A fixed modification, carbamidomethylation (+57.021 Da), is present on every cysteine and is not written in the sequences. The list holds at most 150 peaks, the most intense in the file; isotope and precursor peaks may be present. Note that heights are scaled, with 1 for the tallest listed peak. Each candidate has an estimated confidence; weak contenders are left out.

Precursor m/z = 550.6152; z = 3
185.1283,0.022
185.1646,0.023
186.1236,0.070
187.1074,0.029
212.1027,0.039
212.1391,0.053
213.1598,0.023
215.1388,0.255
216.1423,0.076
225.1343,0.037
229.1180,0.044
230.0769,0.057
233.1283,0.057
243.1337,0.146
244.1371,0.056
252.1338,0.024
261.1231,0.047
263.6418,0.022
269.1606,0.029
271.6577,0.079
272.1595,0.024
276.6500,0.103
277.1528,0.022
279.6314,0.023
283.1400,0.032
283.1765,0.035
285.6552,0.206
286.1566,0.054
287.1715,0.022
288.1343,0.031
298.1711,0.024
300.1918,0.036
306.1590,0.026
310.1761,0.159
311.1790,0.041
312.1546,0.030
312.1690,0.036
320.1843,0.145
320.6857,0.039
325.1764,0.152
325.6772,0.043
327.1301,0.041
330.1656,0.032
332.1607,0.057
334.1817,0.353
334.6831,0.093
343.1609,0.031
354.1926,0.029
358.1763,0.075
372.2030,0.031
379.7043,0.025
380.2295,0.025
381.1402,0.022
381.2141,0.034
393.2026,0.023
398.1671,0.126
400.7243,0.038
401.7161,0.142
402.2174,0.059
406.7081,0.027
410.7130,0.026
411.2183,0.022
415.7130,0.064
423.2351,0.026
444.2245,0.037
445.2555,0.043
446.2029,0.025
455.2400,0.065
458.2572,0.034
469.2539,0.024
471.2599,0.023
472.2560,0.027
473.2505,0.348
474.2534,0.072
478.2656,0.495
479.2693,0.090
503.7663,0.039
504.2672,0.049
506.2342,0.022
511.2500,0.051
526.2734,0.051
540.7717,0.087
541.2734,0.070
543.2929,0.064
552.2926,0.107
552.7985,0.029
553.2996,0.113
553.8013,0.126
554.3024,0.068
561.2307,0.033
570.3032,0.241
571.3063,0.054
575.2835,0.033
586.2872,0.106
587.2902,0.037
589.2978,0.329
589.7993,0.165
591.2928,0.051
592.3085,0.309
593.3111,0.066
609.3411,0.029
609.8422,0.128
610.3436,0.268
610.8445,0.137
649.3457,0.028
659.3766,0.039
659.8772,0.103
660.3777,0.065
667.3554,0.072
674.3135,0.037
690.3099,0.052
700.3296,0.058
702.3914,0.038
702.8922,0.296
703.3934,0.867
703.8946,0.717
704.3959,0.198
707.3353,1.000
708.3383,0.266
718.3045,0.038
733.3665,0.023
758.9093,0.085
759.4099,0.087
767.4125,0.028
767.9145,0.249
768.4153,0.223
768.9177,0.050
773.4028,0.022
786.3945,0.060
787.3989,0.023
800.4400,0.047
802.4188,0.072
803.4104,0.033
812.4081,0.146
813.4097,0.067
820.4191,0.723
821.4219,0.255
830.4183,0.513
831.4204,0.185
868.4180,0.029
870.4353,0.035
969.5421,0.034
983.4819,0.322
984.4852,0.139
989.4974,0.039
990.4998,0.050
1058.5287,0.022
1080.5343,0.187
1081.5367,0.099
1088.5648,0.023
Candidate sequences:
1. GKWTPPYIDNPAYK [99%]
Modifications: none
Monoisotopic mass: 1648.8249 Da
Bonds covered: 11 of 13
Order taken from the database: G1-K2, Y13-K14
Explained peaks: 186.1236 b2 | 212.1027 internal-NP | 229.1180 internal-ID | 230.0769 internal-DN | 233.1283 internal-PY-CO | 261.1231 internal-PY | 276.6500 b5-H2O++ | 277.1528 internal-YI | 283.1400 internal-NPA | 285.6552 b5++ | 286.1566 b5++ isotope | 288.1343 internal-WT | 310.1761 y2 | 311.1790 y2 isotope | 325.1764 b6-H2O++ | 325.6772 b6-H2O++ isotope | 327.1301 internal-DNP | 332.1607 internal-PAY | 334.1817 b6++ | 334.6831 b6++ isotope | 343.1609 internal-IDN | 354.1926 b3-H2O | 358.1763 internal-PPY | 372.2030 b3 | 381.2141 y3 | 398.1671 internal-DNPA | 406.7081 b7-H2O++ | 410.7130 y7++ | 411.2183 y7++ isotope | 415.7130 b7++ | 445.2555 a4 | 446.2029 internal-NPAY | 455.2400 b4-H2O | 471.2599 internal-PPYI | 472.2560 b8++ | 473.2505 b4 | 474.2534 b4 isotope | 478.2656 y4 | 479.2693 y4 isotope | 540.7717 y9++ | 541.2734 y9++ isotope | 552.2926 b5-H2O | 570.3032 b5 | 571.3063 b5 isotope | 575.2835 y5-NH3 | 586.2872 internal-PPYID | 587.2902 internal-PPYID isotope | 589.2978 y10++ | 589.7993 y10++ isotope | 592.3085 y5 | 593.3111 y5 isotope | 649.3457 b6-H2O | 667.3554 b6 | 690.3099 y6-NH3 | 700.3296 internal-PPYIDN | 707.3353 y6 | 708.3383 y6 isotope | 802.4188 a7 | 812.4081 b7-H2O | 813.4097 b7-H2O isotope | 820.4191 y7 | 821.4219 y7 isotope | 830.4183 b7 | 831.4204 b7 isotope | 983.4819 y8 | 984.4852 y8 isotope | 1058.5287 b9 | 1080.5343 y9 | 1081.5367 y9 isotope

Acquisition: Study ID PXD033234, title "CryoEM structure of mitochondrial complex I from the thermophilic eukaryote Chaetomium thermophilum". The sample was obtained from Thermochaetoides thermophila. Purified complex I reduced with TCEP, alkylated with IAA, digested on S-Trap, C18 desalted; nanoLC on 50 cm C18 column, 45 min gradient, Orbitrap Fusion Lumos data-dependent HCD. Conditions of this sample: material: purified mitochondrial complex I. Proteins were subjected to digestion with trypsin. Tandem mass spectra were obtained on Orbitrap Fusion Lumos by means of HCD fragmentation.